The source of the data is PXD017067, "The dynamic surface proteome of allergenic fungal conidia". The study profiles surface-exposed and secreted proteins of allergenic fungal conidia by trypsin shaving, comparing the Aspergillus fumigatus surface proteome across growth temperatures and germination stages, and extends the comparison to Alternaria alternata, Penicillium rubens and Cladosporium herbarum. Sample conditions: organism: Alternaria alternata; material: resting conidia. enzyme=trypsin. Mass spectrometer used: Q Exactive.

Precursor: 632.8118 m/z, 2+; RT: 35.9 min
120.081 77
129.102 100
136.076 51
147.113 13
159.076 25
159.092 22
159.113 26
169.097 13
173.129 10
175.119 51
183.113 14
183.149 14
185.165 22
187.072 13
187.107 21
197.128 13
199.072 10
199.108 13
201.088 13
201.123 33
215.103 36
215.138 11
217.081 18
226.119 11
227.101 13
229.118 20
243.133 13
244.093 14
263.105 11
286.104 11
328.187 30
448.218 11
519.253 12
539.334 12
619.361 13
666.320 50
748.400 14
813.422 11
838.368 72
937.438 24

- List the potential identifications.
  * VDLVGDFAGSER, 0.99

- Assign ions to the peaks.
  immonium F at 120.08, y8 at 838.37, y1 at 175.12, y6 at 666.32, b2 at 215.10, b3 at 328.19, y9 at 937.44, a2 at 187.11, y5 at 519.25, y4 at 448.22